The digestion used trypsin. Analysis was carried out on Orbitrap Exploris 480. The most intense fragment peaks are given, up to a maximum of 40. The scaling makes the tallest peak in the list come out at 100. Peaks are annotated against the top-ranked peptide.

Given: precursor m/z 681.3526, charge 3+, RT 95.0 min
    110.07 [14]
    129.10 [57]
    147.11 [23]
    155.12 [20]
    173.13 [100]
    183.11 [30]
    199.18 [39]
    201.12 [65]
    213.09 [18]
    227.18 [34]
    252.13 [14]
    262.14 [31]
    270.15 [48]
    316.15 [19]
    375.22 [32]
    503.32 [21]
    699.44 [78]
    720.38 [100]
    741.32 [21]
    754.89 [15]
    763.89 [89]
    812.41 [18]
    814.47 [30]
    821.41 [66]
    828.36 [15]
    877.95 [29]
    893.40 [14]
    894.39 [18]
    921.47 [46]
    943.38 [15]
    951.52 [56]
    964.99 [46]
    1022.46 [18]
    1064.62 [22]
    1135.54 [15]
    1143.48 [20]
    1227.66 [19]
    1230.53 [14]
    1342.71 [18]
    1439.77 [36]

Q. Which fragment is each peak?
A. 147.11 is y1 | 262.14 is y2 | 375.22 is y3 | 503.32 is y4 | 699.44 is y6 | 814.47 is y7 | 951.52 is y8 | 1064.62 is y9 | 1227.66 is y10 | 1342.71 is y11 | 1439.77 is y12 | 720.38 is y12++ | 763.89 is y13++ | 821.41 is y14++ | 877.95 is y15++ | 921.47 is y16++ | 964.99 is y17++ | 201.12 is b2 | 129.10 is y1-H2O | 754.89 is y13-H2O++ | 812.41 is y14-H2O++ | 183.11 is b2-H2O | 270.15 is b3-H2O | 173.13 is a2 | 213.09 is int PD | 316.15 is int SLD | 741.32 is int PDYLHD | 110.07 is H immonium

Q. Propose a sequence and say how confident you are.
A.
- LSSLDSPDYLHDPVKIDK, 0.99

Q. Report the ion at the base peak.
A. m/z 173.13 is identified as a2, representing the first 2 residues (LS), charge 1+, minus CO.

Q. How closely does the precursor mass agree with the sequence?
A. The expected m/z is 681.3529, making the error -0.4 ppm.

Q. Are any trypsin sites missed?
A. The enzyme failed to cut after K15, giving a count of 1.